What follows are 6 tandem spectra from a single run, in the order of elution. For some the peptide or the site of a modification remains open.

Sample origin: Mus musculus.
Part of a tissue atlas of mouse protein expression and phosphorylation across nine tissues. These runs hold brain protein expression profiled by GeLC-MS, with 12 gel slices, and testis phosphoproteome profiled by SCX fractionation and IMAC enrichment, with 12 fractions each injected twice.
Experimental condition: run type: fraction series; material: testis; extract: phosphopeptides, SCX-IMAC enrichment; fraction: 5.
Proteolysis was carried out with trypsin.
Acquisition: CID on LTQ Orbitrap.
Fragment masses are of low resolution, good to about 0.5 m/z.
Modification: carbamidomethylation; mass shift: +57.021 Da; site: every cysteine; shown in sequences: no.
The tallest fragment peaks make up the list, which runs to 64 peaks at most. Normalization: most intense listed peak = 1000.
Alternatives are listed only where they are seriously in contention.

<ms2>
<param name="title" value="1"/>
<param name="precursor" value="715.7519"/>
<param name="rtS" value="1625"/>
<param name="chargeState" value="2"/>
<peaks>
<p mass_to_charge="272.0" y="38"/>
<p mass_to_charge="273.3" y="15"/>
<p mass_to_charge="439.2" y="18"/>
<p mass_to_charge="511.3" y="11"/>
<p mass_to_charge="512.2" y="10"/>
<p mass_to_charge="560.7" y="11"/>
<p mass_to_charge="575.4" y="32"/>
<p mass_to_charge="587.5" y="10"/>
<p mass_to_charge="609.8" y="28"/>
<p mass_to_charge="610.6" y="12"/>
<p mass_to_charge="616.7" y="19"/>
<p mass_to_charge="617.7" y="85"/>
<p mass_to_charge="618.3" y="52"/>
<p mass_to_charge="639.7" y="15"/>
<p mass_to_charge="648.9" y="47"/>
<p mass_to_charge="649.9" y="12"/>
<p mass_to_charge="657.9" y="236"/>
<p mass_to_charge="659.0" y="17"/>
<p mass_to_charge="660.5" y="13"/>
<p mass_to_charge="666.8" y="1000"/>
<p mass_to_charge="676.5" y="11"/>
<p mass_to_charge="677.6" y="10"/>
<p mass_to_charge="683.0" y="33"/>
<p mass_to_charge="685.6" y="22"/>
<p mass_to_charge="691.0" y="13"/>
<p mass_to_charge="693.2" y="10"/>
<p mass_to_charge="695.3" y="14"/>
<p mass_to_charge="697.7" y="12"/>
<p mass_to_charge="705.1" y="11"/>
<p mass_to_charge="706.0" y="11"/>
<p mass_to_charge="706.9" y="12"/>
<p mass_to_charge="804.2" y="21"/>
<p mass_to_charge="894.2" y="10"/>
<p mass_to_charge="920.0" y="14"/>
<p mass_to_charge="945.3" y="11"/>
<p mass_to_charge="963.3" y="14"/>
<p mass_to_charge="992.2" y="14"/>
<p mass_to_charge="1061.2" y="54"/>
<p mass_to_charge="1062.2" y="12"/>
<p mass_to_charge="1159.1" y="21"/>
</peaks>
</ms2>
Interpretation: GGS(ph)SEELHDS(ph)PR
Confidence in the match: 0.80
Competing matches: GGSS(ph)EELHDS(ph)PR (confidence 0.15)
The doubt is over which residue is modified.
Peak annotations (first sequence): 272.0 y2; 575.4 y9^2; 609.8 y10-H3PO4^2; 666.8 prec-H3PO4^2; 804.2 y6; 894.2 b9-H3PO4; 1061.2 b10-H3PO4; 1062.2 b10-H3PO4+i; 1159.1 b10

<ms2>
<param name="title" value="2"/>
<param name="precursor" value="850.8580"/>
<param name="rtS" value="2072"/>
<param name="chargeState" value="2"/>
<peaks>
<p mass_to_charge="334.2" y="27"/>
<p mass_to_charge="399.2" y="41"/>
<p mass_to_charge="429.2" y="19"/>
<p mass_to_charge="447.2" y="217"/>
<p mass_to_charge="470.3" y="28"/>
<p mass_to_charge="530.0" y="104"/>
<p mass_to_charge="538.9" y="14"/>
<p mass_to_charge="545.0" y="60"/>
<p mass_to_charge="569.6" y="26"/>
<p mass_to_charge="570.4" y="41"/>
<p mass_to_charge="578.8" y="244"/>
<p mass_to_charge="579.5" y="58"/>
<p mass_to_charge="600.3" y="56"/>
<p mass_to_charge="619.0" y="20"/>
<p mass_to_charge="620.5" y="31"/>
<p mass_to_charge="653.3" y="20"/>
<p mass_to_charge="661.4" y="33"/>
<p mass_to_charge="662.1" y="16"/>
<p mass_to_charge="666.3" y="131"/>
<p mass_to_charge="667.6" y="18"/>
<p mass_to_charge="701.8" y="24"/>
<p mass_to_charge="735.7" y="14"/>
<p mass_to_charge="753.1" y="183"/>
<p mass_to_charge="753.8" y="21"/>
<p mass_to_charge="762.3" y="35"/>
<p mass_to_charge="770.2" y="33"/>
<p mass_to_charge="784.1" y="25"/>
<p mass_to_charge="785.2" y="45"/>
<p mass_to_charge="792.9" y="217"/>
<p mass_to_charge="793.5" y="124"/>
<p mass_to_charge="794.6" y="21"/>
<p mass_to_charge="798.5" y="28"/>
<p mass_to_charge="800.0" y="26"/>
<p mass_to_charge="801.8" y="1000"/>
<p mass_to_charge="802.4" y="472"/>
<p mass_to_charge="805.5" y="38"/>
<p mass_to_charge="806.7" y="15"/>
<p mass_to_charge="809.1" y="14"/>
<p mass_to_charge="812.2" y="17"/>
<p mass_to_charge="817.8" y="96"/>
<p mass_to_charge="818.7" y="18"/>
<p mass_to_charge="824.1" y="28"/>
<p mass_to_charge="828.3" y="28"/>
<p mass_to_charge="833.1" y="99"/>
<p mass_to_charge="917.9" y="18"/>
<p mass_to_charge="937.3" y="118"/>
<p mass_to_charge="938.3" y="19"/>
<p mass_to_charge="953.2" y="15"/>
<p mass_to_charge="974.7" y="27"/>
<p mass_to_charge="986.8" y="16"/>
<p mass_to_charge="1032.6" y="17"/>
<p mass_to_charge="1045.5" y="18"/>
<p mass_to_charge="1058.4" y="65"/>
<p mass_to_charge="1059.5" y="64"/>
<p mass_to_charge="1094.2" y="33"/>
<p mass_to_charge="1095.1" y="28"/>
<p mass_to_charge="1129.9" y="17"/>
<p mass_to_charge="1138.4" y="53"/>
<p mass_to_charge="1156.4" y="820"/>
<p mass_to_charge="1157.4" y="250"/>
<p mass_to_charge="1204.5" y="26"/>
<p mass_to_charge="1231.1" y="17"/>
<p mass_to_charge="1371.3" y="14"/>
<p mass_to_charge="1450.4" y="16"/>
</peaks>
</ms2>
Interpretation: ISYT(ph)PPES(ph)PVASHR
Confidence in the match: 0.75
Competing matches: IS(ph)YTPPES(ph)PVASHR (confidence 0.25)
The doubt is over which residue is modified.
Peak annotations (first sequence): 399.2 y3; 447.2 b4-H3PO4; 470.3 y4; 530.0 y10-H3PO4^2 or y9^2; 545.0 b4; 578.8 y10^2; 620.5 y11-H3PO4^2; 666.3 y6; 701.8 y12-H3PO4^2; 770.2 b7-H3PO4; 801.8 prec-H3PO4^2; 833.1 y7; 937.3 b8-H3PO4; 938.3 b8-H3PO4+i; 1058.4 y10-H3PO4; 1138.4 y10-H2O; 1156.4 y10; 1157.4 y10+i; 1204.5 b11-H3PO4

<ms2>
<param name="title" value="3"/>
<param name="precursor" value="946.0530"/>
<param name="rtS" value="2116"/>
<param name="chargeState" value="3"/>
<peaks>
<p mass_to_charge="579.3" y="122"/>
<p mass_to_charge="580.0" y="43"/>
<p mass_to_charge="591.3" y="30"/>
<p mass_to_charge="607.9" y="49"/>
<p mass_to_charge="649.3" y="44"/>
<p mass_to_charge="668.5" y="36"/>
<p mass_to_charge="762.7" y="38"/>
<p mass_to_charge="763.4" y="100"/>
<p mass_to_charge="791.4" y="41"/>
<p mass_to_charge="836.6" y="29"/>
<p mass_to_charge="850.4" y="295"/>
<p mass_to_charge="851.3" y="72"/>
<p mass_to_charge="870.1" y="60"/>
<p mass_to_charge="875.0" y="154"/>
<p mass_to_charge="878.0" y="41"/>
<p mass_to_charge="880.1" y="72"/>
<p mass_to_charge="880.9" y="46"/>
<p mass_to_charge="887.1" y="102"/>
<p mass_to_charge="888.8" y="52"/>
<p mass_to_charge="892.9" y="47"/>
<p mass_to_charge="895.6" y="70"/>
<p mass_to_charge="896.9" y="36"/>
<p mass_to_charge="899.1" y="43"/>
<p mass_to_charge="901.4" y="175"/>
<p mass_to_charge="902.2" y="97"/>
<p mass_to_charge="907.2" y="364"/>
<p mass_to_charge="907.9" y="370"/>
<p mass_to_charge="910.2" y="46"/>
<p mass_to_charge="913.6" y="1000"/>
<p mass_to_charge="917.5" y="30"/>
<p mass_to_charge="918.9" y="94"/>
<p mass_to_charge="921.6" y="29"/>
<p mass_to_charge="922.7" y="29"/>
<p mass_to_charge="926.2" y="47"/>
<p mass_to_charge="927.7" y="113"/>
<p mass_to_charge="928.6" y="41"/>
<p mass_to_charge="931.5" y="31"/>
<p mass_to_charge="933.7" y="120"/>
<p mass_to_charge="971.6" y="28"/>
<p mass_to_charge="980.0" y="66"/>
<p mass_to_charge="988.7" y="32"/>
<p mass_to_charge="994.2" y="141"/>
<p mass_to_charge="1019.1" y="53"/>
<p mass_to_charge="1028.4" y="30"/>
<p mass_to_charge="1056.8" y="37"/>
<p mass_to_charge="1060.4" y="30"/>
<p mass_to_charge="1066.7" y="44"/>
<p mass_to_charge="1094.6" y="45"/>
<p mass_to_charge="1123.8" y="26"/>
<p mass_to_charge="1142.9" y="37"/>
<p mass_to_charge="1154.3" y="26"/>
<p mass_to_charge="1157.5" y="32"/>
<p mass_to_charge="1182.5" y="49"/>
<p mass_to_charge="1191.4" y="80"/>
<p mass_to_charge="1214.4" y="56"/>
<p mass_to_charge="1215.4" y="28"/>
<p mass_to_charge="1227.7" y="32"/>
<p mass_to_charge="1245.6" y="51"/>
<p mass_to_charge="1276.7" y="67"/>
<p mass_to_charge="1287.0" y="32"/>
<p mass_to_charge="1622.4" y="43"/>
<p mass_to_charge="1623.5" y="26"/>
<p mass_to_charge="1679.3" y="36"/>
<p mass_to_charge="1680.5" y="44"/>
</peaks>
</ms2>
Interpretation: AAAAGLGHPSS(ph)PGGS(ph)EDGPPISGDEDTAR
Confidence in the match: 0.65
Competing matches: AAAAGLGHPS(ph)SPGGS(ph)EDGPPISGDEDTAR (confidence 0.20); anything else (confidence 0.15)
The doubt is over which residue is modified.
Peak annotations (first sequence): 579.3 y11^2; 591.3 y5; 649.3 b8; 763.4 y7; 791.4 b18-H3PO4^2; 850.4 y8; 851.3 y8+i; 875.0 y26^3; 913.6 prec-H3PO4^3; 918.9 y18^2; 988.7 b22-H3PO4^2; 994.2 b21^2; 1060.4 y10; 1094.6 y21^2; 1157.5 y11; 1191.4 y23^2; 1227.7 y25-H3PO4^2; 1245.6 b26^2; 1276.7 y25^2

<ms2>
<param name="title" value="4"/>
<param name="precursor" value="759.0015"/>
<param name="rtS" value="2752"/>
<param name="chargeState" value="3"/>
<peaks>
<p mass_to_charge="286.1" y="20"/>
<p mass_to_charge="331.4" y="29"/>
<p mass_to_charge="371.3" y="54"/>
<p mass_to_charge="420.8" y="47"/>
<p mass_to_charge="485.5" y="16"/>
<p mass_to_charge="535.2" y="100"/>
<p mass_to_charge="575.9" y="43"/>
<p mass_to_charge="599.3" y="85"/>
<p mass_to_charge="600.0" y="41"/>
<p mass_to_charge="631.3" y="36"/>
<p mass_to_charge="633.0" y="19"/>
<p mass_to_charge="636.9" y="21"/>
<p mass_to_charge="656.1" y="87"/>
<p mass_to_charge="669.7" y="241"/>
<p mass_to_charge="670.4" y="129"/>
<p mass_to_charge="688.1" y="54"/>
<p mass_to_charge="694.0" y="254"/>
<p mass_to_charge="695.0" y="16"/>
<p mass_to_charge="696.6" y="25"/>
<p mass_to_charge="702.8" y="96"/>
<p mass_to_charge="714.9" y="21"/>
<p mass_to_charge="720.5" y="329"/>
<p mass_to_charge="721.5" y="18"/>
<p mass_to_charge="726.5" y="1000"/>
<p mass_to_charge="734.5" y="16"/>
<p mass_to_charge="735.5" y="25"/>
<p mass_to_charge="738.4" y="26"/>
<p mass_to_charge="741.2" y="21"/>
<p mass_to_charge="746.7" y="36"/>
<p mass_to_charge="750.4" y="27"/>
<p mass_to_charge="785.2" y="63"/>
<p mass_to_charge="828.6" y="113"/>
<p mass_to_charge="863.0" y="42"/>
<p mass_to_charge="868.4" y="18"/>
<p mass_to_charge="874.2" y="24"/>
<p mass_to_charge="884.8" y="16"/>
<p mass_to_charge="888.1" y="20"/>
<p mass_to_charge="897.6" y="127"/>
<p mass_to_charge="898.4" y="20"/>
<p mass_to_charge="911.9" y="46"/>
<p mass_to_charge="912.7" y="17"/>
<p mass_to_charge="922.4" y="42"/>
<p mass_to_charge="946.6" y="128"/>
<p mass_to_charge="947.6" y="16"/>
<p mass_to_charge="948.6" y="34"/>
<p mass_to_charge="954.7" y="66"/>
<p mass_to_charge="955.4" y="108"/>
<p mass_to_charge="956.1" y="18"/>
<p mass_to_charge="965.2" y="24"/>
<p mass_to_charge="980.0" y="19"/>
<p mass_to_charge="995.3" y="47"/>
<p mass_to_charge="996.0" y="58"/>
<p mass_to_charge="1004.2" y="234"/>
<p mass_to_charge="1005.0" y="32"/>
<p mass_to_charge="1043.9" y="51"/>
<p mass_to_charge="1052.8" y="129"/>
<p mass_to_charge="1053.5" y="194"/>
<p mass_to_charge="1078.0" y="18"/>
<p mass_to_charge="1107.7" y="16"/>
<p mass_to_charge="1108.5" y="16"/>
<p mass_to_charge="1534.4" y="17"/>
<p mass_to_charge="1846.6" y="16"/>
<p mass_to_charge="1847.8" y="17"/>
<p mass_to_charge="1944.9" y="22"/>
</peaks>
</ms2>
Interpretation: AVDS(ph)S(ph)SEEIEVEVPVVDRR
Confidence in the match: 0.50
Competing matches: AVDS(ph)SS(ph)EEIEVEVPVVDRR (confidence 0.45)
The doubt is over which residue is modified.
Peak annotations (first sequence): 286.1 b3; 331.4 y2; 371.3 y6^2; 420.8 y7^2; 535.2 y9^2; 575.9 y15-H3PO4^3; 599.3 y10^2; 656.1 y11^2; 669.7 b12-H3PO4^2 or y17-H3PO4^3; 702.8 y18-H3PO4^3 or y17^3; 720.5 y12^2; 726.5 prec-H3PO4^3; 735.5 y18^3; 785.2 y13^2; 828.6 y14^2; 863.0 y15-H3PO4^2; 911.9 y15^2; 946.6 y16-H3PO4^2; 965.2 b8; 995.3 y16^2; 1004.2 y17-H3PO4^2; 1043.9 y17-H2O^2; 1052.8 y17^2; 1944.9 b17

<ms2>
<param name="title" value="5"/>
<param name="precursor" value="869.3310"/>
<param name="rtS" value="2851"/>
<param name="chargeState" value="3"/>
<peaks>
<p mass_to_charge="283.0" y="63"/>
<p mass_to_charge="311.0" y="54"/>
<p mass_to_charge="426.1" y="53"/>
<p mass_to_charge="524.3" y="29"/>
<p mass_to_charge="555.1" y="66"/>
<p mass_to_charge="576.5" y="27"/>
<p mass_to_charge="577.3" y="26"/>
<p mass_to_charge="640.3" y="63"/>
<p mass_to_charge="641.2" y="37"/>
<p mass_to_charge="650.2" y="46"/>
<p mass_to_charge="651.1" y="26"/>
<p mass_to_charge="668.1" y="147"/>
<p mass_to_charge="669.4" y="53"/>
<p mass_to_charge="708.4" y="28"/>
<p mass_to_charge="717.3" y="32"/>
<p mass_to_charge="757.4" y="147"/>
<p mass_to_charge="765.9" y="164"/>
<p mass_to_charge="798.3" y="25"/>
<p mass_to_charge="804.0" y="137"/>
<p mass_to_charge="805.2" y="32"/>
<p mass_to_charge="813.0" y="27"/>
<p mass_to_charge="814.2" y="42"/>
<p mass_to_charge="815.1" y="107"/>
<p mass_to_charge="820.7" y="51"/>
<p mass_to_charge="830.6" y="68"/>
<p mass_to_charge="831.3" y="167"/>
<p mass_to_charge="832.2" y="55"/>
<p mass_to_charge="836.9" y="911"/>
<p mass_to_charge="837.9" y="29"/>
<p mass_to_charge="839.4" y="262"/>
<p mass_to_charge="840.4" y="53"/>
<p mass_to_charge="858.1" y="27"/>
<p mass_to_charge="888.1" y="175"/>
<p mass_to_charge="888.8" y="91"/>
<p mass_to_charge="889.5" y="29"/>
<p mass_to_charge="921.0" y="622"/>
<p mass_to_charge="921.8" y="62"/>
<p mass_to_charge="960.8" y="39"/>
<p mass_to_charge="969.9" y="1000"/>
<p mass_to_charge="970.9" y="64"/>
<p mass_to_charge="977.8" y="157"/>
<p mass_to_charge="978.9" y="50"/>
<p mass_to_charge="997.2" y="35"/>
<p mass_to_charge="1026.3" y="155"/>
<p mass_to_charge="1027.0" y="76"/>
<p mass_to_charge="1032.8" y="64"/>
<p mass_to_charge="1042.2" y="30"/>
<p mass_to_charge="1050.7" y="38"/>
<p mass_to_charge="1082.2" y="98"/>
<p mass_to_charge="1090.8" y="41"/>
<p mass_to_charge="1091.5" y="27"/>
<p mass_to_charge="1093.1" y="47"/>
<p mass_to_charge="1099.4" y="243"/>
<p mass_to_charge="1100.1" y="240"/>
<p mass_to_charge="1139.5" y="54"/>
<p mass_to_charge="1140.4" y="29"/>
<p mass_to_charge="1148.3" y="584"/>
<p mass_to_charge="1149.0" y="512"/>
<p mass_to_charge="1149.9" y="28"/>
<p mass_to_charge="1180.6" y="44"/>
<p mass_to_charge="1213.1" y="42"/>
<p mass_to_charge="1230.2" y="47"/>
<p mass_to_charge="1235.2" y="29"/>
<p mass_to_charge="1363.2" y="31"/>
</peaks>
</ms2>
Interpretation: FYDEIYFDS(ph)DS(ph)EDEDKTVTK
Confidence in the match: 0.60
Competing matches: FYDEIYFDS(ph)DSEDEDKTVT(ph)K (confidence 0.15); FYDEIYFDS(ph)DSEDEDKT(ph)VTK (confidence 0.10); FYDEIYFDSDS(ph)EDEDKTVT(ph)K (confidence 0.05)
The doubt is over which residue is modified.
Peak annotations (first sequence): 283.0 a2; 311.0 b2; 426.1 b3; 555.1 b4; 650.2 b5-H2O; 668.1 b5; 708.4 y12-H3PO4^2; 757.4 y12^2; 765.9 y13-H3PO4^2 or y18^3; 815.1 y13^2; 831.3 b6; 832.2 b6+i; 836.9 prec-H3PO4^3; 839.4 y14-H3PO4^2; 888.1 y14^2; 921.0 y15-H3PO4^2; 969.9 y15^2; 977.8 y16-H3PO4^2; 1026.3 y16^2; 1082.2 y17-H2O^2 or y17-NH3^2; 1090.8 y17^2; 1099.4 y18-H3PO4^2; 1148.3 y18^2

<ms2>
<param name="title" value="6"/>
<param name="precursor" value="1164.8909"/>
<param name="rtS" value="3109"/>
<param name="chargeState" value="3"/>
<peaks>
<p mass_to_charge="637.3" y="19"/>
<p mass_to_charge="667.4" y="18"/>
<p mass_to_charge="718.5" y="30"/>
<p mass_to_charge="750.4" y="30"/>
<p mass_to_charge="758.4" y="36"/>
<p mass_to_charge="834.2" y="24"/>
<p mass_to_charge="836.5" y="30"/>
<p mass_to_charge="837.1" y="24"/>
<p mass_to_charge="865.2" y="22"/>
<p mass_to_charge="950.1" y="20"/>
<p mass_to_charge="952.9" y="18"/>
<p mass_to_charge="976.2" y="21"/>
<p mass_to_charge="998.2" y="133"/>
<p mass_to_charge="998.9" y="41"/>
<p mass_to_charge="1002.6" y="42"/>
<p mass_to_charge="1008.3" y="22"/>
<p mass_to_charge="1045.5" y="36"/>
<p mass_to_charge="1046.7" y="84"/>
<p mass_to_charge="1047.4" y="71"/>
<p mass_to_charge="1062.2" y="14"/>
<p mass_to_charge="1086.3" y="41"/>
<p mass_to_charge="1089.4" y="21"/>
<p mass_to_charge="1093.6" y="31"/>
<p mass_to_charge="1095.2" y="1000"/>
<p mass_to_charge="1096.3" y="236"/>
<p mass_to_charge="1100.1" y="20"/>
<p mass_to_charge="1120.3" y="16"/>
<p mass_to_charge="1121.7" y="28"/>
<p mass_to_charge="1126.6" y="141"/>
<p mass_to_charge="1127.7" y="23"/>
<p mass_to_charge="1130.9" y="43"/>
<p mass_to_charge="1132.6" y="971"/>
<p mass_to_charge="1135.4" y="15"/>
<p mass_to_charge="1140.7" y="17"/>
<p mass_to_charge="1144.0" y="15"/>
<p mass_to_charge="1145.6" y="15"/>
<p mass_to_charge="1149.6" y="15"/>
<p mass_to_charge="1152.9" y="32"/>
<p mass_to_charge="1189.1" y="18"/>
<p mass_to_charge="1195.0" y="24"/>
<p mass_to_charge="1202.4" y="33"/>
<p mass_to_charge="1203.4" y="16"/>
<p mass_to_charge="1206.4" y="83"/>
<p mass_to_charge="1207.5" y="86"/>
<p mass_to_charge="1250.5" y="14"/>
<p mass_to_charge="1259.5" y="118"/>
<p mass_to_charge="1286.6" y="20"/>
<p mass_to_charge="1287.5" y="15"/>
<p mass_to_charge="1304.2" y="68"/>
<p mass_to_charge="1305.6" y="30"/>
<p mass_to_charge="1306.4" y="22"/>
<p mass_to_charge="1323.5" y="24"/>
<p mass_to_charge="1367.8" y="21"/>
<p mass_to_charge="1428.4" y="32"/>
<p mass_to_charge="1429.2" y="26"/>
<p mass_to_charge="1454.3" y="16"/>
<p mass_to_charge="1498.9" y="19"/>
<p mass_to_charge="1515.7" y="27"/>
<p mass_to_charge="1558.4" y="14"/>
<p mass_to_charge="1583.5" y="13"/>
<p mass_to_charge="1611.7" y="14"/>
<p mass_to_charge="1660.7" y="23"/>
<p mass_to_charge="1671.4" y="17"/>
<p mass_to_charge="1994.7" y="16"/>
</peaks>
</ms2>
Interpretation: (ac)-AEVES(ph)PLKLSGAPPPPEGVGGGHCSEISTELIR
Confidence in the match: 0.90
Peak annotations: 718.5 y6; 758.4 y14^2; 836.5 y16^2; 976.2 b8; 998.2 y19^2; 1008.3 y29^3; 1046.7 y20^2 or b21^2; 1047.4 y9; 1089.4 b9; 1095.2 y21^2; 1130.9 y22^2; 1132.6 prec-H3PO4^3; 1202.4 y24^2; 1206.4 b12-H3PO4; 1207.5 y10; 1259.5 y25^2; 1428.4 y28^2; 1515.7 y14